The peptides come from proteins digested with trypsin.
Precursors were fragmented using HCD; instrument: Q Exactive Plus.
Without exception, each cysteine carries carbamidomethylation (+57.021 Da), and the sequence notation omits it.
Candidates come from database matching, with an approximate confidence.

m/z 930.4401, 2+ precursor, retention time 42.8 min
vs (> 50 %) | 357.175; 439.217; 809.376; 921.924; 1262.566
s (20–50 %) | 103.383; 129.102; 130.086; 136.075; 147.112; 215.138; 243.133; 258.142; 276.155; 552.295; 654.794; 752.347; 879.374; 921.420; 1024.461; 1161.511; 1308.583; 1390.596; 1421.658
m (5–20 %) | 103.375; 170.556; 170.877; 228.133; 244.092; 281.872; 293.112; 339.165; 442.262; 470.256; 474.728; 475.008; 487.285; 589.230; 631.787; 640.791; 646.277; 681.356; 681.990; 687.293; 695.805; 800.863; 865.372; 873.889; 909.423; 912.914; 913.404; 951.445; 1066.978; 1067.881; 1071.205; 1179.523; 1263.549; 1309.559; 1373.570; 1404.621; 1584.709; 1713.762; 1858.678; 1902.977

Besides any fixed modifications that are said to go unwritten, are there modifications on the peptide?
No reportable modification.

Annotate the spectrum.
y3 439.22, b3 357.18, y10 1262.57, y13++ 809.38, parent-NH3++ 921.92, y9 1161.51, b11 1308.58, y1 147.11, y2 276.16, y2-H2O 258.14, b12 1421.66, b11++ 654.79, y8 1024.46, b2 243.13, y1-H2O 129.10, y12++ 752.35, y4 552.30, parent-H2O++ 921.42, y11 1390.60, immonium Y 136.08, y1-NH3 130.09, a2 215.14, y11-NH3++ 687.29, b4 470.26, y14++ 873.89, y7 909.42, b13 1584.71, b8 951.45, b10 1179.52, a4 442.26, b14 1713.76, b11-NH3++ 646.28, int(NL) 228.13, y13-NH3++ 800.86, y11-NH3 1373.57, y11++ 695.81, b12-NH3 1404.62, int(YE) 293.11, b3-H2O 339.17, y5 681.36, y14-NH3++ 865.37, int(EN) 244.09, y10++ 631.79

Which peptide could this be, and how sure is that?
IENLQTHDNNEIYEK
Estimated confidence: confident

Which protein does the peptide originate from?
Importin subunit alpha (AXG93_154s1720, A0A176VIB3), residues 471 to 485.

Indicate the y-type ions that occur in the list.
y1, y2, y3, y4, y5, y7, y8, y9, y10, y11, y12, y13 and y14.